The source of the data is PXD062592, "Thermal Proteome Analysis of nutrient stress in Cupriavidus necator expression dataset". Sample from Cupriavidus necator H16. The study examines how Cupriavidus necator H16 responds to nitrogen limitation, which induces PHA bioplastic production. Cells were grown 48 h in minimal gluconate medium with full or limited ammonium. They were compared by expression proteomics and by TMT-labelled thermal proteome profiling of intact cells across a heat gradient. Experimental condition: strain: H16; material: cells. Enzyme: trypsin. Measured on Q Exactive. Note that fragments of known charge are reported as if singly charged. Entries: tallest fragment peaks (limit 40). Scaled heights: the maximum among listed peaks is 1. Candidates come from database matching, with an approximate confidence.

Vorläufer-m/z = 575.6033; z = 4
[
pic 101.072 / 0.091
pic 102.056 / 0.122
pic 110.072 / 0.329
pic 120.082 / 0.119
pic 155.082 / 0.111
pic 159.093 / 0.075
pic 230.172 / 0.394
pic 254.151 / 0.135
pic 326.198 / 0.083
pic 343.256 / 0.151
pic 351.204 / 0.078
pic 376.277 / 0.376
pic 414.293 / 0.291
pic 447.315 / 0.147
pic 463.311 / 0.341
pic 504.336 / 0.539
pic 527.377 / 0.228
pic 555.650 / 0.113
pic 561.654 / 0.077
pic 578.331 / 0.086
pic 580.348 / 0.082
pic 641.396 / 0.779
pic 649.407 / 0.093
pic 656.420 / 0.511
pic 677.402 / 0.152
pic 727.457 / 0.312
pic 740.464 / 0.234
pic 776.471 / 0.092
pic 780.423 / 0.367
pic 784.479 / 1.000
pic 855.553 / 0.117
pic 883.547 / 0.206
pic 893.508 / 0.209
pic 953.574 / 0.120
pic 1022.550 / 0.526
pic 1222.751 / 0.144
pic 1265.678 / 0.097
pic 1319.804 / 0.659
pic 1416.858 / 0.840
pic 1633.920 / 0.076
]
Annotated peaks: b6 784.479, y12 1416.858, y4 641.396, y11 1319.804, y3 504.336, b4 656.420, cleaved tag 230.172, y1 376.277, imm H 110.072, b5 727.457, b2 414.293, y5 740.464, b3 527.377, b7 883.547, b1 343.256, y2 447.315, y10 1222.751, int GVP 254.151, imm E 102.056, y7 953.574, a7 855.553, int PG 155.082, int PPGVLN 578.331, int PGVLNV 580.348, int GVPP 351.204
Call: [TMT6plex]-LALEAGVPPGVLNVVHGAK[TMT6plex], firm
Molecular formula: C100[13C]8H181N25[15N]2O27
Cleavages seen: 15 of 18
Organism: Cupriavidus necator
Precursor neutral mass: 2298.384 Da